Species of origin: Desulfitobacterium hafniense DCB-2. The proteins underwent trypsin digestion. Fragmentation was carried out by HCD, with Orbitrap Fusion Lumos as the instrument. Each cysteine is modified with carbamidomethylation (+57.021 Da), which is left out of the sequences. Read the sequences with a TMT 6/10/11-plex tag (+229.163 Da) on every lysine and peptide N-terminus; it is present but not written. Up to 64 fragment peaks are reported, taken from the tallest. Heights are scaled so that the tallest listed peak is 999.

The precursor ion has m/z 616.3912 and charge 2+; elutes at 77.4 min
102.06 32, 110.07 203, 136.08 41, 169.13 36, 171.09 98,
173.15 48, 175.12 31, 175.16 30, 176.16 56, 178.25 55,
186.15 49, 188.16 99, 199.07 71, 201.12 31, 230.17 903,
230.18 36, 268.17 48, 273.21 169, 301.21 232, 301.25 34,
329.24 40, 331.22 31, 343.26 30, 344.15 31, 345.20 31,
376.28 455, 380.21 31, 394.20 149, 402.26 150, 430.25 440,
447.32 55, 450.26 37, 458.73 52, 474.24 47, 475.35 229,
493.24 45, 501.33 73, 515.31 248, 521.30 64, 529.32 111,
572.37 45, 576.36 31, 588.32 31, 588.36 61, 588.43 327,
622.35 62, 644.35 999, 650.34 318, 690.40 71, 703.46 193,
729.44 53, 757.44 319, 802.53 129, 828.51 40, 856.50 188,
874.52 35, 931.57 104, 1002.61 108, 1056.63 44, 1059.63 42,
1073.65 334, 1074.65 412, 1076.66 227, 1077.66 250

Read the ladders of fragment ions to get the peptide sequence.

The precursor at m/z 616.3912, charge 2+, has a neutral mass of 1230.768 Da.

With water plus a proton (19.018) as the starting point, the y ladder from the C-terminus reads:
y1 376.28: +357.26 = K(+229.16)
y2 475.35: +99.07 = V
y3 588.43: +113.08 = L/I
y4 703.46: +115.03 = D
y5 802.53: +99.07 = V
y6 931.57: +129.04 = E
Remaining mass between the last y ion and MH+: 300.21 = A with the terminal +229.16

b ions: N-terminus first, starting mass one proton (1.007):
b1 301.21: +300.20 = A with the terminal +229.16
b2 430.25: +129.04 = E
b3 529.32: +99.07 = V
b4 644.35: +115.03 = D
b5 757.44: +113.09 = L/I
b6 856.50: +99.06 = V
MH+ less water exceeds the last b ion by 357.26, corresponding to K(+229.16)

The peptide AEVDIVK is the match, with a theoretical mass of 1230.759 Da. Note that the steps do not separate L from I.

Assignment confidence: very strong
Annotation:
| m/z | ion |
|---|---|
| 102.06 | imm. E |
| 230.17 | cleaved tag |
| 273.21 | a1+ |
| 301.21 | b1+ |
| 344.15 | int(EVD) |
| 376.28 | y1+ |
| 402.26 | a2+ |
| 430.25 | b2+ |
| 475.35 | y2+ |
| 501.33 | a3+ |
| 529.32 | b3+ |
| 588.43 | y3+ |
| 644.35 | b4+ |
| 703.46 | y4+ |
| 729.44 | a5+ |
| 757.44 | b5+ |
| 802.53 | y5+ |
| 828.51 | a6+ |
| 856.50 | b6+ |
| 931.57 | y6+ |